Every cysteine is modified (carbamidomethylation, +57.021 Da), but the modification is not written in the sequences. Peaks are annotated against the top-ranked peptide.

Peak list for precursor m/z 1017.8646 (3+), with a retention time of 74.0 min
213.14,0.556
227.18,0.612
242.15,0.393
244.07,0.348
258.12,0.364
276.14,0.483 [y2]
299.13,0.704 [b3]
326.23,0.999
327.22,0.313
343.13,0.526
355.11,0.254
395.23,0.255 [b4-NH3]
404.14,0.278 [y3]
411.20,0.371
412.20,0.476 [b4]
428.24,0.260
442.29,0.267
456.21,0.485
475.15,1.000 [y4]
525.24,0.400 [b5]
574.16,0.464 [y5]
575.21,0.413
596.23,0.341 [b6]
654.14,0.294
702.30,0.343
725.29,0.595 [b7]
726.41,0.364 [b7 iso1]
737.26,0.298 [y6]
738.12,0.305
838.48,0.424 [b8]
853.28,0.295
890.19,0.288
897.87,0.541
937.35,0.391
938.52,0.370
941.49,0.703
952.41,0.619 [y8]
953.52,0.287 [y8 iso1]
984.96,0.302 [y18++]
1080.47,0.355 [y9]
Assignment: GLQLLAELVFSPALEGDAFQSQYVAQEK
Reliability: about even
Lower-ranked matches: GLQLLAEIVFSPALEGDAFQSQYVAQEK (about even)
These differ only by I and L, which have the same mass.
Observed mass: 3050.572 Da

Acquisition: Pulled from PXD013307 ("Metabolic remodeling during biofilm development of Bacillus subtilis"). Sample: Bacillus subtilis subsp. subtilis NCIB 3610 = ATCC 6051 = DSM 10. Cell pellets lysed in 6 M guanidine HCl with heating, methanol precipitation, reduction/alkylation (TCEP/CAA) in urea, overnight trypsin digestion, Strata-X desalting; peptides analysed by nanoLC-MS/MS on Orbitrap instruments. Sample conditions: strain: NCIB 3610; material: pellicle biofilm cells; time: 28 h. Cleavage enzyme: trypsin. The peptide ions were fragmented by HCD. Fragment tolerance: 0.5 m/z.